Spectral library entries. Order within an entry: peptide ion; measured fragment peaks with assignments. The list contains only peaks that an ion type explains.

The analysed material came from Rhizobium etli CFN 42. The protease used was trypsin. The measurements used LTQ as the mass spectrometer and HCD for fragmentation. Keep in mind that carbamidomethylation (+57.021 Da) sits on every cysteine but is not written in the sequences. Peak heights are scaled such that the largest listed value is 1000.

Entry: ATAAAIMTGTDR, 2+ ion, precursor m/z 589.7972
143.08: 37 = internal AA
145.10: 119 = a2
155.08: 163 = b2-H2O
157.13: 37 = internal AI-CO
158.09: 72 = y1-NH3
173.09: 124 = b2
175.12: 703 = y1
185.13: 40 = internal AI
214.12: 87 = internal AAA
226.12: 477 = b3-H2O
244.13: 130 = b3
287.17: 82 = a4
297.16: 114 = b4-H2O
315.17: 277 = b4
327.20: 44 = internal AAAI
358.21: 63 = a5
368.19: 170 = b5-H2O
386.21: 211 = b5
448.22: 236 = y4
481.28: 56 = b6-H2O
499.29: 61 = b6
549.27: 376 = y5
662.29: 49 = y6-H2O
680.31: 1000 = y6
793.39: 886 = y7
864.43: 767 = y8
935.47: 429 = y9
1006.50: 347 = y10
Assignment confidence: 99%

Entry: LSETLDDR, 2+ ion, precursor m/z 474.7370
158.09: 29 = y1-NH3
173.13: 283 = a2
175.12: 315 = y1
183.11: 89 = b2-H2O
187.15: 21 = internal TL-CO
189.09: 41 = internal SE-CO
199.07: 36 = internal SE-H2O
201.12: 207 = b2
213.09: 25 = internal ET-H2O
215.14: 30 = internal TL
217.08: 51 = internal SE
229.12: 17 = internal LD
231.10: 16 = internal ET
259.63: 26 = y4++
273.12: 20 = y2-NH3
290.15: 416 = y2
300.12: 27 = internal SET-H2O
312.16: 69 = b3-H2O
318.13: 32 = internal SET
330.17: 18 = b3
388.15: 23 = y3-NH3
405.18: 191 = y3
409.19: 39 = y7-H2O++
413.21: 28 = b4-H2O
431.22: 16 = b4
518.26: 179 = y4
619.31: 505 = y5
730.34: 149 = y6-H2O
748.35: 635 = y6
817.37: 156 = y7-H2O
835.38: 1000 = y7
Assignment confidence: 99%

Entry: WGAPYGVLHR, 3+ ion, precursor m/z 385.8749
110.07: 565 = imm(H)
112.09: 106 = imm(R-NH3)
136.08: 443 = imm(Y)
158.09: 217 = y1-NH3
159.09: 343 = imm(W)
175.12: 1000 = y1
213.14: 118 = y3++
312.18: 251 = y2
318.15: 102 = internal PYG
421.24: 117 = y7++
425.26: 500 = y3
524.34: 93 = y4
581.35: 603 = y5
744.42: 322 = y6
841.47: 85 = y7
Assignment confidence: 99%

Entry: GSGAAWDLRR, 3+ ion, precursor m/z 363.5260
112.09: 72 = imm(R-NH3)
117.07: 336 = a2
127.05: 117 = b2-H2O
129.07: 151 = internal GA
145.06: 260 = b2
158.09: 79 = y1-NH3
159.09: 370 = imm(W)
175.12: 714 = y1
184.07: 124 = b3-H2O
200.10: 57 = internal GAA
214.14: 49 = y3-NH3++
222.66: 1000 = y3++
230.13: 70 = internal AW-CO
258.12: 77 = internal AW
280.17: 66 = y4++
302.12: 46 = internal WD
314.19: 45 = y2-NH3
373.15: 47 = internal AWD
373.21: 245 = y5++
408.73: 563 = y6++
427.28: 140 = y3-NH3
444.25: 371 = y7++
444.30: 100 = y3
472.76: 812 = y8++
542.31: 414 = y4-NH3
559.33: 84 = y4
728.39: 197 = y5-NH3
799.42: 118 = y6-NH3
Assignment confidence: 99%